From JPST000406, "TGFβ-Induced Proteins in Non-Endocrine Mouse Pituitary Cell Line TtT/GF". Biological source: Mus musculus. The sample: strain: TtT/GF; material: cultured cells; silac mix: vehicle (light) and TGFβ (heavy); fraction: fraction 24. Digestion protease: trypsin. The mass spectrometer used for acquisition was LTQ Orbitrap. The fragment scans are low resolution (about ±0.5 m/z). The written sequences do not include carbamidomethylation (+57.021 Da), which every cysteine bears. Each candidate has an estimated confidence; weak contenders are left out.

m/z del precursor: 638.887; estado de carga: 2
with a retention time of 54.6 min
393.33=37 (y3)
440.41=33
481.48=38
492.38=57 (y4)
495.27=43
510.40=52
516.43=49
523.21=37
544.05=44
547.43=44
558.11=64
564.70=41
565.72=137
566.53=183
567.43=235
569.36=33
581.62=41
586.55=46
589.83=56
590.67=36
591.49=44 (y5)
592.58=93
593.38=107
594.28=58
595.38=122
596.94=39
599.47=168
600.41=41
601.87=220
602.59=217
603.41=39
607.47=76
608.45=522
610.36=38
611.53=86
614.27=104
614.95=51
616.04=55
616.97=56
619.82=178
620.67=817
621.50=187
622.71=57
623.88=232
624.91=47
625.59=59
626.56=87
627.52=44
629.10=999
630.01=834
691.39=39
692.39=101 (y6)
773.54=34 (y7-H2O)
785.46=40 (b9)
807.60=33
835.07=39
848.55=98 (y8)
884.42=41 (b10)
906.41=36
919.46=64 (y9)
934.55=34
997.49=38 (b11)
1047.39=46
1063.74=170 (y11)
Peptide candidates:
- NVGSAGVTVVIVR(+6)	99%
Chemical formula: C49[13C]6H99N17O17; Calculated monoisotopic mass: 1275.7606 Da; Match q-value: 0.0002; Protein: Phosphoserine aminotransferase (Psat1, Q99K85); Location: 201-213; Neutral mass: 1275.759 Da; Order not fixed by the main ion series: N1-V2, G3-S4, G6-V7, V12-R13